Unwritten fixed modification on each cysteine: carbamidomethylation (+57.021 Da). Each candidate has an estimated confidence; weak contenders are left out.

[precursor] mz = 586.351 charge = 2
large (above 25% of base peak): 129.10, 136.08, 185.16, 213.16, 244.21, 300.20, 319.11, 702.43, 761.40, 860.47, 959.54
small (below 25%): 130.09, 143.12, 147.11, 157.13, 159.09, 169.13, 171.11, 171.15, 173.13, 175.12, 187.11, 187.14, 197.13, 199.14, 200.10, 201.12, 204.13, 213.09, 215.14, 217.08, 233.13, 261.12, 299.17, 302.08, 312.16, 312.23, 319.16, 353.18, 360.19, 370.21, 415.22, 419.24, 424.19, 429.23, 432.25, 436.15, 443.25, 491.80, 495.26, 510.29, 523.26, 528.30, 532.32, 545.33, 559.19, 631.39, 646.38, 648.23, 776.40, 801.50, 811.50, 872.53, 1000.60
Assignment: LVVVDTLIN(+0.98)GK
Chance of being right: 99%
Modifications: deamidation on N9
Intensity explained: 44%
Bond coverage: 9 of 10
From protein: Uncharacterized protein (EHI_059830, C4M342)
Residues: 229-239
Taxon: Entamoeba histolytica
Observed mass: 1170.687 Da
Ions assigned: {"185.16": "a_2", "213.16": "b_2", "959.54": "y_9", "761.40": "y_7", "860.47": "y_8", "129.10": "y_1-H2O", "319.16": "y_3", "147.11": "y_1", "204.13": "y_2", "432.25": "y_4", "646.38": "y_6", "312.23": "b_3", "130.09": "y_1-NH3", "429.23": "int. VDTL", "528.30": "y_5-NH3", "545.33": "y_5", "443.25": "int. DTLI", "415.22": "y_4-NH3", "187.11": "y_2-NH3"}

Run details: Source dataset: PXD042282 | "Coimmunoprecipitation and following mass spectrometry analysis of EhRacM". The biological source of the sample is Entamoeba histolytica HM-1:IMSS. Conditions of this sample: strain: HM-1:IMSS; material: trophozoites; genotype: empty vector (pEhEx-HA mock); treatment: DSP crosslinking; medium: BIS medium; extract: anti-HA co-immunoprecipitation eluate. Proteolytic enzyme: trypsin. Analysis was carried out on Orbitrap Fusion Lumos.